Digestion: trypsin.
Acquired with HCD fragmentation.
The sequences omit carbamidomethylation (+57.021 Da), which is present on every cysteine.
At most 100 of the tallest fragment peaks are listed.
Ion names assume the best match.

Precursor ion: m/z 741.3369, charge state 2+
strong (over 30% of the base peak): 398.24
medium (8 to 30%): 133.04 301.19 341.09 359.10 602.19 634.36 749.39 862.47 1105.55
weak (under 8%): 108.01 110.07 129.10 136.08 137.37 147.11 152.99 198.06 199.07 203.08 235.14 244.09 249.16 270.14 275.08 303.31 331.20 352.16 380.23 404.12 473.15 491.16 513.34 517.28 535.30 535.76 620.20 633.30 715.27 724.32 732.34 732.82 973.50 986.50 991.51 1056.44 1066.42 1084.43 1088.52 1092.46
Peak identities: 110.07: imm H, 129.10: y1-H2O, 133.04: imm C(cam), 147.11: y1, 199.07: b2-H2O, 244.09: NE internal, 275.08: CN internal, 301.19: y3, 352.16: DVH internal, 359.10: b3-H2O, 380.23: y4-H2O, 398.24: y4, 404.12: CNE internal, 491.16: b4, 535.30: y5, 602.19: b5-H2O, 620.20: b5, 633.30: y11 2+, 634.36: y6, 715.27: b6-H2O, 732.82: precursor-NH3 2+, 749.39: y7, 862.47: y8, 991.51: y9, 1056.44: a9, 1066.42: b9-H2O, 1084.43: b9, 1088.52: y10-NH3, 1105.55: y10
Likeliest peptide: ESCNEIDVHPPGK
Confidence: 99%
Mods: only the fixed ones
Calculated mass: 1480.6616 Da
Mass error: -1.6 ppm
Matched intensity: 78%
Bonds covered: 10 of 12
Order not shown by the fragments: E1-S2, P11-G12